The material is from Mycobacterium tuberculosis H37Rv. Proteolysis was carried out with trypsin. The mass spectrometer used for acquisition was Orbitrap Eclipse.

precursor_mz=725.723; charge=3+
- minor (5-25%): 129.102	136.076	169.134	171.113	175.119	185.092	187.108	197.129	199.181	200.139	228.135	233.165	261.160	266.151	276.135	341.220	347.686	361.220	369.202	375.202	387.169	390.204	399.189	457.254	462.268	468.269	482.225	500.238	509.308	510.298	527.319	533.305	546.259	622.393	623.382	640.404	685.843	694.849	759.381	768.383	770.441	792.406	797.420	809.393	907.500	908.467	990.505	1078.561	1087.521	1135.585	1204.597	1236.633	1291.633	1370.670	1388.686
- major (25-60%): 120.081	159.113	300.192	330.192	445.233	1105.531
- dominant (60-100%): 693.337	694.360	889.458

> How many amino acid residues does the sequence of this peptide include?
Number of residues: 20.

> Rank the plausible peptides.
{"SVLLNIFPSVDTPVC[+57.0215]ATSVR": 0.99}

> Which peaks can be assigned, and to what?
120.081 (Imm-F); 159.113 (a(2)); 169.134 (int. PV-CO); 175.119 (y(1)); 185.092 (int. PS); 187.108 (b(2)); 197.129 (int. PV); 200.139 (int. LN-CO); 228.135 (int. LN); 233.165 (int. IF-CO); 261.160 (int. IF); 300.192 (b(3)); 341.220 (int. LLN); 361.220 (y(3)); 375.202 (int. NIF); 399.189 (int. PSVD); 445.233 (y(8)++); 462.268 (y(4)); 500.238 (int. PSVDT); 509.308 (b(5)-H2O); 510.298 (b(5)-NH3); 527.319 (b(5)); 533.305 (y(5)); 622.393 (b(6)-H2O); 623.382 (b(6)-NH3); 640.404 (b(6)); 685.843 (y(13)-H2O++); 693.337 (y(6)); 694.849 (y(13)++); 759.381 (y(14)-H2O++); 768.383 (y(14)++); 770.441 (b(7)-NH3); 792.406 (y(7)); 889.458 (y(8)); 990.505 (y(9)); 1087.521 (y(10)-H2O); 1105.531 (y(10)); 1204.597 (y(11)); 1291.633 (y(12)); 1370.670 (y(13)-H2O); 1388.686 (y(13))